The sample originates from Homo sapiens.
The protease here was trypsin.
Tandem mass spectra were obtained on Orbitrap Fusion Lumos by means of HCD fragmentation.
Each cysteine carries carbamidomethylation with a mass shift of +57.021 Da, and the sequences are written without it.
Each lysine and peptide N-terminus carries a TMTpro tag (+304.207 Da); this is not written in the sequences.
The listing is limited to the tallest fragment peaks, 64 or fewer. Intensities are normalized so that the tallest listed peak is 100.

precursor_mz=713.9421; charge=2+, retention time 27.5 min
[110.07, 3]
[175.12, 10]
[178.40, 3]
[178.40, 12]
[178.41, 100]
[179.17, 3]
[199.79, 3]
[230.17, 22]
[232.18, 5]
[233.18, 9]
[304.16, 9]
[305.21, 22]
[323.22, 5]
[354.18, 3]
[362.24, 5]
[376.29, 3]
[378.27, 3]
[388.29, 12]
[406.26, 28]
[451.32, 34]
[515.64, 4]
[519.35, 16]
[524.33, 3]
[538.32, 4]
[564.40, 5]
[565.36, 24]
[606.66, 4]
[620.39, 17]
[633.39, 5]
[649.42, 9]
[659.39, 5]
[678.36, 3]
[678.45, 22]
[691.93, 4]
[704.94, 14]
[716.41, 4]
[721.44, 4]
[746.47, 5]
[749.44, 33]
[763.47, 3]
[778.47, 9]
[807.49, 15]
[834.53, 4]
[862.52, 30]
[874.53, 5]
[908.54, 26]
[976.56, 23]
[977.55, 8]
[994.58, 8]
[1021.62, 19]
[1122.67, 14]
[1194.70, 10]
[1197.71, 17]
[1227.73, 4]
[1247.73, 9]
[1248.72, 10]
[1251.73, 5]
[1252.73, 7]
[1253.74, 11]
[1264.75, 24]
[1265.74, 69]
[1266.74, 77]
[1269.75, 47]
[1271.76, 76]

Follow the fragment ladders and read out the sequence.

The uncharged mass of the precursor at m/z 713.9421 (2+) is 1425.870 Da.

y series read C-terminus first; origin at water plus a proton (19.018):
y1 451.32: +432.30 = K(+304.21)
y2 565.36: +114.04 = N
y3 678.45: +113.09 = L/I
y4 807.49: +129.04 = E
y5 908.54: +101.05 = T
y6 1021.62: +113.08 = L/I
Subtract the last y ion from the whole peptide (MH+): 405.26 = T with the terminal +304.21

b ions in order from the N-terminus, measured from a proton (1.007):
b1 406.26: +405.25 = T with the terminal +304.21
b2 519.35: +113.09 = L/I
b3 620.39: +101.04 = T
b4 749.44: +129.05 = E
b5 862.52: +113.08 = L/I
b6 976.56: +114.04 = N
Remainder from the last b ion to MH+ minus water: 432.31 = K(+304.21)

This spectrum was matched to TLTELNK, which has a computed mass of 1425.869 Da. The masses do not tell L from I, so that choice is not read from the ladders.

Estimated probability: 99%
Fragment annotation: 305.21 is tag ion; 378.27 is a1; 406.26 is b1; 451.32 is y1; 519.35 is b2; 565.36 is y2; 620.39 is b3; 678.45 is y3; 704.94 is p-H2O^2; 721.44 is a4; 749.44 is b4; 807.49 is y4; 834.53 is a5; 862.52 is b5; 908.54 is y5; 976.56 is b6; 1021.62 is y6